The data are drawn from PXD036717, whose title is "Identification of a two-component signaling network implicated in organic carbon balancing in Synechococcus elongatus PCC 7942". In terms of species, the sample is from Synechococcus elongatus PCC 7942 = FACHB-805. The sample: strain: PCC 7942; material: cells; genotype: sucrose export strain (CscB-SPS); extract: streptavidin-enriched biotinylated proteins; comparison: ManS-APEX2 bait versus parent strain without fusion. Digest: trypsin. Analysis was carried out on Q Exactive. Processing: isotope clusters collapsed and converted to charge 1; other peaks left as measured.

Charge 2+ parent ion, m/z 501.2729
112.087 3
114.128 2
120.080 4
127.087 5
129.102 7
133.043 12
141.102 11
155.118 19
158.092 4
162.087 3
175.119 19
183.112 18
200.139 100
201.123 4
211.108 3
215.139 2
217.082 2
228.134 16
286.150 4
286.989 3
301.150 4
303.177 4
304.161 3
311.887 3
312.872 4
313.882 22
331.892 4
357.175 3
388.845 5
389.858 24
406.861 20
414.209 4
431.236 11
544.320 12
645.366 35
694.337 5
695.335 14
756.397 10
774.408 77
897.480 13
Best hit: NIETIQQR
Conf.: very strong, 99%
PTMs: none
Error: +1.1 ppm
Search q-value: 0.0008
Residues whose order the peaks leave open: N1-I2
Ion assignments:
mz,ion
200.139,a2
774.408,y6
645.366,y5
175.119,y1
228.134,b2
544.320,y4
431.236,y3
756.397,y6-H2O
303.177,y2
286.150,y2-NH3
158.092,y1-NH3
414.209,y3-NH3
211.108,b2-NH3
112.087,immonium R-NH3
357.175,b3
215.139,int(TI)